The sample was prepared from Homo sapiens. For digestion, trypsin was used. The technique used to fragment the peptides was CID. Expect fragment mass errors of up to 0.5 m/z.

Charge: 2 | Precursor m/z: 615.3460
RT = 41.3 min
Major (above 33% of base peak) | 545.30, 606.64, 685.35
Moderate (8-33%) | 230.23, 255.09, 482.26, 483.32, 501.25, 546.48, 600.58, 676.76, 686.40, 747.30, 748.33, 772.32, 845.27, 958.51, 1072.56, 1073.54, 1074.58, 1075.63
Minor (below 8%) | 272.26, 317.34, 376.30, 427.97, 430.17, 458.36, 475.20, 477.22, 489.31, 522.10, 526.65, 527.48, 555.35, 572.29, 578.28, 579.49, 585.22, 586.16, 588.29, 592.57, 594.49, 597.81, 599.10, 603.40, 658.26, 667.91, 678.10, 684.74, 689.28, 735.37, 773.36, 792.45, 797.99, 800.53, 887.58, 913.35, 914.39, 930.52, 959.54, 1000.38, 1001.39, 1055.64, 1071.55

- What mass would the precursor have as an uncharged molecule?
  1228.677 Da, the result of (m/z minus 1.00728) times 2.

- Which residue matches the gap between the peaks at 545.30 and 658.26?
  A difference of 112.96 is observed; it matches leucine or isoleucine (L/I), residue mass 113.08.

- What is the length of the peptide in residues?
  Number of residues: 8.

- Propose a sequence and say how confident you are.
    [TMT6plex]-SLDINWPR (99%)

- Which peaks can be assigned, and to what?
  272.26 -> y2 +PR, 458.36 -> y3 +W, 572.29 -> y4 +N, 685.35 -> y5 +I, 800.53 -> y6 +D, 913.35 -> y7 +L, 317.34 -> b1 +[TMT6plex]-S, 430.17 -> b2 +L, 545.30 -> b3 +D, 658.26 -> b4 +I, 772.32 -> b5 +N, 958.51 -> b6 +W, 1055.64 -> b7 +P, 255.09 -> y2-NH3, 930.52 -> a6, 606.64 -> p-H2O^2, 546.48 -> b3 13C, 686.40 -> y5 13C, 773.36 -> b5 13C, 914.39 -> y7 13C, 959.54 -> b6 13C

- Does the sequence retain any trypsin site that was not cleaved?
  None.